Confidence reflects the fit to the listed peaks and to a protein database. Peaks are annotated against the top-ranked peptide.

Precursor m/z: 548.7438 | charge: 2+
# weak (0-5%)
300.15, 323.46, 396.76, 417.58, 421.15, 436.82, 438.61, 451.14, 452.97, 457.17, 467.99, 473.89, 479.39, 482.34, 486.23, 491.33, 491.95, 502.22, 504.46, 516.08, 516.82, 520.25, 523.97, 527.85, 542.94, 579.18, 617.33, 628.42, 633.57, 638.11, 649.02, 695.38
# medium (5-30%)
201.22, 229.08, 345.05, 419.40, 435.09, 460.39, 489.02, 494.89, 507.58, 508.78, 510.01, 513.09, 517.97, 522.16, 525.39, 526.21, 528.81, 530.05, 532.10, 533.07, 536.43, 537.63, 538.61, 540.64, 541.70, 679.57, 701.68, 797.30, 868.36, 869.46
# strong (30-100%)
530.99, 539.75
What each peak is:
mz,ion
201.22,a(2)
229.08,b(2)
300.15,b(3)
517.97,b(4)
539.75,precursor-H2O²⁺
579.18,y(5)
797.30,y(6)
868.36,y(7)
869.46,y(7) 13C
Suggested sequence: DIAW[Dioxidation]TEDSK, probable, 85%; something else, unlikely, 15%
Modifications: dioxidation on W4
Chemical formula: C46H69N11O20
Precursor mass error: +0.9 ppm
Backbone bonds with an ion: 3 of 8
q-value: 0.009
From protein: WD repeat-containing protein 1 (WDR1, O75083)
Protein's organism: Homo sapiens

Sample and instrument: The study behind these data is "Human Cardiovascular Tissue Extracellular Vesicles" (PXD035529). The sample: organism: Homo sapiens; material: carotid artery tissue extracellular vesicles. Digestion of the proteins employed trypsin. Acquisition: CID on Orbitrap Fusion Lumos. Fragment tolerance: 0.5 m/z.